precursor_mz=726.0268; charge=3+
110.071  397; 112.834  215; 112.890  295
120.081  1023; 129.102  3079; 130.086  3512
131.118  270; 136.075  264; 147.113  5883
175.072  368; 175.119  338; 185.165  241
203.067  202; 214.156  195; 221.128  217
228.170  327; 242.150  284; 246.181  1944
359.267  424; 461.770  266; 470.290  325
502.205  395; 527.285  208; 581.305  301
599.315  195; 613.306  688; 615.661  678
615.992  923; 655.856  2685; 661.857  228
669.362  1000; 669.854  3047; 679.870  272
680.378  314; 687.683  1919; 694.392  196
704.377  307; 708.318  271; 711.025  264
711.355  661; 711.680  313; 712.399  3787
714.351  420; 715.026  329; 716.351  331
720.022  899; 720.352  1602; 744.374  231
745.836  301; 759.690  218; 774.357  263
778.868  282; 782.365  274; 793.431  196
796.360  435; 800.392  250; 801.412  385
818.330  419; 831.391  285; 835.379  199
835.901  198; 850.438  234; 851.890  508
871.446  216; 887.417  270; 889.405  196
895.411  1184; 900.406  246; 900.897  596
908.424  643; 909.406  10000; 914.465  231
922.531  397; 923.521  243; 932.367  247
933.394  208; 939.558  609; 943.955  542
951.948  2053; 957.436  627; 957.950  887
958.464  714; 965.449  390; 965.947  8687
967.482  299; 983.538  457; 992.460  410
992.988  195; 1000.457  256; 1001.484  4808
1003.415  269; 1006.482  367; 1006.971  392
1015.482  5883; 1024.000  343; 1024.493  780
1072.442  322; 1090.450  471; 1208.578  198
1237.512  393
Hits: {"DSESRNENASFPRTPELVK": "secure"}
Modified residues: none; Elemental formula: C91H146N28O34; Share of listed intensity explained: 61%; Cleavages seen: 14 of 18; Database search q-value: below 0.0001; Protein match: Reticulon-4 (Rtn4, Q99P72); Protein positions: 417-435; Residues whose order the peaks leave open: S4-R5, N6-E7, P12-R13, P15-E16
Matched peaks:
909.406 → b16++
965.947 → b17++
147.113 → y1
1015.482 → b18++
130.086 → y1-NH3
129.102 → y1-H2O
246.181 → y2
687.683 → y18+++
720.352 → p-NH3+++
120.081 → imm. F
615.992 → y16+++ iso1
720.022 → p-H2O+++
615.661 → y16+++
957.436 → b17-NH3++
939.558 → y8
900.897 → b16-NH3++
1090.450 → b10
796.360 → b14++
359.267 → y3
818.330 → b7
922.531 → y8-NH3
502.205 → b9++
1237.512 → b11
1006.971 → b18-NH3++
801.412 → y14++
175.072 → a2
1006.482 → b18-H2O++
228.170 → y2-H2O
470.290 → y8++
1072.442 → b10-H2O
680.378 → y12++ iso1
581.305 → internal-PRTPE
745.836 → b13++
679.870 → y12++
1003.415 → b9
461.770 → y8-NH3++
932.367 → b8
900.406 → b16-H2O++
914.465 → y16-NH3++
203.067 → b2
694.392 → internal-PRTPEL

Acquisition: Species listed for the study: Homo sapiens and Mus musculus. The sample: strain: C57BL/6; material: cerebellum; genotype: wild type; extract: whole tissue lysate (8 M urea); method: Orbitrap Exploris 480. The peptides result from digestion with trypsin. The experiment used HCD for fragmentation.